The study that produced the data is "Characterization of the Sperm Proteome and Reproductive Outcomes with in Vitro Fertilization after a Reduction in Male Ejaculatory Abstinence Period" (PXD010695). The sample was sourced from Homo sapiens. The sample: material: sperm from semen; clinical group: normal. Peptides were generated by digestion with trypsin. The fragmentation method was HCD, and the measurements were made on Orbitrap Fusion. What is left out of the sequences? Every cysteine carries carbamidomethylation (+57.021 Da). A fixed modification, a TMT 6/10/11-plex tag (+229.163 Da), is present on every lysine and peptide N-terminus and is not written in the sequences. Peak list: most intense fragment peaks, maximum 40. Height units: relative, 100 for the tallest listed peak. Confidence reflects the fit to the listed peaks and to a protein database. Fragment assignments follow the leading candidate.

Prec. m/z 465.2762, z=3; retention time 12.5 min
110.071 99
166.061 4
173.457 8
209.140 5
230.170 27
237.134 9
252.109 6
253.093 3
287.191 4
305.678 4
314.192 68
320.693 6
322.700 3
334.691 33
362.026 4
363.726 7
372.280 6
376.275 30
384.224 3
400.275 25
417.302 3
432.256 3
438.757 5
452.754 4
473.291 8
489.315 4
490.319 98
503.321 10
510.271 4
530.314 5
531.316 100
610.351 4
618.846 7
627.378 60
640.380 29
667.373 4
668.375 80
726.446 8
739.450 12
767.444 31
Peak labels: 376.275 = y1, 490.319 = y2, 627.378 = y3, 314.192 = y3^2+, 726.446 = y4, 363.726 = y4^2+, 432.256 = y5^2+, 287.191 = b1, 400.275 = b2, 531.316 = b3, 668.375 = b4, 334.691 = b4^2+, 767.444 = b5, 384.224 = b5^2+, 452.754 = b6^2+, 473.291 = y2-NH3, 610.351 = y3-NH3, 305.678 = y3-NH3^2+, 372.280 = a2, 503.321 = a3, 640.380 = a4, 739.450 = a5, 209.140 = int HV-CO, 237.134 = int HV, 252.109 = int HN, 110.071 = imm. H, 230.170 = whole tag
Possible sequences:
  GLMHVHNK: 99%
Modified residues: only the fixed ones | Calculated mass: 1392.8066 Da | Precursor error: +0.1 ppm | Intensity explained: 93% | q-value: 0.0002 | Order not shown by the fragments: none